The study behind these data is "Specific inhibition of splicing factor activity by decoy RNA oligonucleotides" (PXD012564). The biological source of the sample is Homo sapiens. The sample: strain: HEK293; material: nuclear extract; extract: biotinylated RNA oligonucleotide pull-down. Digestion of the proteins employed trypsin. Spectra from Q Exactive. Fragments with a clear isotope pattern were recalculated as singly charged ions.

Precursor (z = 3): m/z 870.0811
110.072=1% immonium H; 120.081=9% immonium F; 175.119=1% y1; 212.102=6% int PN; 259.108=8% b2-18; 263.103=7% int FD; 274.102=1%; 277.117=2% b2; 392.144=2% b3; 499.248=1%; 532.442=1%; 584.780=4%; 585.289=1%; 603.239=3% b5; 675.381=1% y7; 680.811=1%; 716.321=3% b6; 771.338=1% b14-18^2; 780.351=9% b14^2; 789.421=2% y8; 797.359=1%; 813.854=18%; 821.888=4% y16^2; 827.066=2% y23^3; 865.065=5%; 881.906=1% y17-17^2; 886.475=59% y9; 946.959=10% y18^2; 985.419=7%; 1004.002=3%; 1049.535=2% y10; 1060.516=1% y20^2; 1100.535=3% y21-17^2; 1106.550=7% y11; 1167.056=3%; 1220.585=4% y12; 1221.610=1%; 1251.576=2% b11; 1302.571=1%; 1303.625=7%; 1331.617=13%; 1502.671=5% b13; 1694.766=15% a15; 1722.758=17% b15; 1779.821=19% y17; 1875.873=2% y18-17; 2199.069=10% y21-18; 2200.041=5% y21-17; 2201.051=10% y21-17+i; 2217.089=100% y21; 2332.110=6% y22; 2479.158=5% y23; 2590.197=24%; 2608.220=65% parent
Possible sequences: {"[+42.0106]-SFDPNLLHNNGHNGYPNGTSAALR": "99%"}
Modifications: acetylation on the N-terminus | Molecular formula: C112H166N36O37 | Theoretical neutral mass: 2607.2215 Da | Bonds covered: 16 of 23 | Measured neutral mass: 2607.221 Da